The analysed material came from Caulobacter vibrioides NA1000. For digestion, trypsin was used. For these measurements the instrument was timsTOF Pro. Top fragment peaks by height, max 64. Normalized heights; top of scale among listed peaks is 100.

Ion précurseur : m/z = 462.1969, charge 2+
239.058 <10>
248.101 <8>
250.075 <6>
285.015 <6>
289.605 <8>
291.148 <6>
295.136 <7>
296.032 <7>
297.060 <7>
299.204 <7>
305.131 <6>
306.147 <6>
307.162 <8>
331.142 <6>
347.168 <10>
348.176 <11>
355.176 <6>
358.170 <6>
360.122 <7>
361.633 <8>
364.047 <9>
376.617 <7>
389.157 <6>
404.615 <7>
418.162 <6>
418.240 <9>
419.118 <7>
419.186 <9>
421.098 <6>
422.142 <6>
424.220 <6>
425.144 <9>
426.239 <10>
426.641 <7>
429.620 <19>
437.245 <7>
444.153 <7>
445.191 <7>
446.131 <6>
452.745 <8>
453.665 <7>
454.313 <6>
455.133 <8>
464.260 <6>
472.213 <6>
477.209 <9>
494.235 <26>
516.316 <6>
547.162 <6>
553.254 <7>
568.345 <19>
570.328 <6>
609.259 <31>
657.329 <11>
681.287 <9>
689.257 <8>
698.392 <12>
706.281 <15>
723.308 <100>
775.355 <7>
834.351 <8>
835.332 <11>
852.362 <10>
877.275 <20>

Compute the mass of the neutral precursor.
The neutral mass is 922.379 Da, from (m/z − 1.00728) × 2.

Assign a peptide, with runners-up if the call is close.
AENDFGDR - 99%

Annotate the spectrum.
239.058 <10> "unknown"
248.101 <8> "unknown"
250.075 <6> "unknown"
285.015 <6> "unknown"
289.605 <8> "unknown"
291.148 <6> "unknown"
295.136 <7> "unknown"
296.032 <7> "unknown"
297.060 <7> "unknown"
299.204 <7> "unknown"
305.131 <6> "y5 2+"
306.147 <6> "unknown"
307.162 <8> "unknown"
331.142 <6> "unknown"
347.168 <10> "y3"
348.176 <11> "unknown"
355.176 <6> "unknown"
358.170 <6> "unknown"
360.122 <7> "unknown"
361.633 <8> "unknown"
364.047 <9> "unknown"
376.617 <7> "unknown"
389.157 <6> "unknown"
404.615 <7> "unknown"
418.162 <6> "y7-NH3 2+"
418.240 <9> "unknown"
419.118 <7> "unknown"
419.186 <9> "unknown"
421.098 <6> "unknown"
422.142 <6> "unknown"
424.220 <6> "unknown"
425.144 <9> "unknown"
426.239 <10> "unknown"
426.641 <7> "unknown"
429.620 <19> "unknown"
437.245 <7> "unknown"
444.153 <7> "unknown"
445.191 <7> "unknown"
446.131 <6> "unknown"
452.745 <8> "unknown"
453.665 <7> "unknown"
454.313 <6> "unknown"
455.133 <8> "unknown"
464.260 <6> "unknown"
472.213 <6> "unknown"
477.209 <9> "y4-NH3"
494.235 <26> "y4"
516.316 <6> "unknown"
547.162 <6> "unknown"
553.254 <7> "unknown"
568.345 <19> "unknown"
570.328 <6> "unknown"
609.259 <31> "y5"
657.329 <11> "unknown"
681.287 <9> "unknown"
689.257 <8> "unknown"
698.392 <12> "unknown"
706.281 <15> "y6-NH3"
723.308 <100> "y6"
775.355 <7> "unknown"
834.351 <8> "y7-H2O"
835.332 <11> "y7-NH3"
852.362 <10> "y7"
877.275 <20> "unknown"